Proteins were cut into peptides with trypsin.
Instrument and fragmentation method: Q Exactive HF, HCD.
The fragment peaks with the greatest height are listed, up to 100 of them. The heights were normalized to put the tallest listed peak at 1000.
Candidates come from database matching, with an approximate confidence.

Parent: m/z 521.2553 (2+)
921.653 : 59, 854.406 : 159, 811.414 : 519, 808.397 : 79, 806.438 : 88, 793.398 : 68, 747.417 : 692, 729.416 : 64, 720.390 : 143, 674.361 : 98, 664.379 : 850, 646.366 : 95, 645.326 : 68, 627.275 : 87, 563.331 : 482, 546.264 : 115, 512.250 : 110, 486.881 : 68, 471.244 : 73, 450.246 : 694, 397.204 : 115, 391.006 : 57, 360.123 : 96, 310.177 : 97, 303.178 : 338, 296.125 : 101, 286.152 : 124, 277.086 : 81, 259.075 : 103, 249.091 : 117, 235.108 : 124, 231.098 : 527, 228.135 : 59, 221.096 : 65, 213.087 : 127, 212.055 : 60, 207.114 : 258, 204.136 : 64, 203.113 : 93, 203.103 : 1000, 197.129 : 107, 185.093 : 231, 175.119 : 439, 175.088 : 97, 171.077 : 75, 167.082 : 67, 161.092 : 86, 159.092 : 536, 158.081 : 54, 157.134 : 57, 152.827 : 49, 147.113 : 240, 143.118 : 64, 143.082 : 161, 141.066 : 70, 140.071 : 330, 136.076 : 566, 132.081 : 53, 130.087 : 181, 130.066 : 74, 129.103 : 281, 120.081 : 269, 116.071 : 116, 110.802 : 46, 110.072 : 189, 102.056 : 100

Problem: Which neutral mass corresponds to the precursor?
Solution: 1040.496 Da = 2 × (m/z − 1.00728).

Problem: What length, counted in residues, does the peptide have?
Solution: Length: 8 residues.

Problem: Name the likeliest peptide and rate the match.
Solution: TEM(ox)TLFQR [confident, 99%]

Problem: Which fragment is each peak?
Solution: 102.056 (imm. E), 120.081 (imm. F), 175.119 (y1), 203.103 (a2), 213.087 (b2-H2O), 221.096 (int(M(ox)T-CO)), 231.098 (b2), 249.091 (int(M(ox)T)), 259.075 (int(EM(ox)-H2O)), 277.086 (int(EM(ox))), 286.152 (y2-NH3), 303.178 (y2), 360.123 (b3-H2O), 397.204 (y6-H2O^2), 450.246 (y3), 512.250 (parent-H2O^2), 563.331 (y4), 646.366 (y5-H2O), 664.379 (y5), 747.417 (y6-CH4SO), 793.398 (y6-H2O), 811.414 (y6)

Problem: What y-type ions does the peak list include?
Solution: y1, y2, y3, y4, y5 and y6.

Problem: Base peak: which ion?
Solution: m/z 203.103 is due to a2, that is, the first 2 residues (TE), charge 1+, minus CO.

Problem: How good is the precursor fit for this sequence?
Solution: The theoretical value, m/z 521.2553, yields a relative error of 0.0 ppm.

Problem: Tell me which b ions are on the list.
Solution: b2.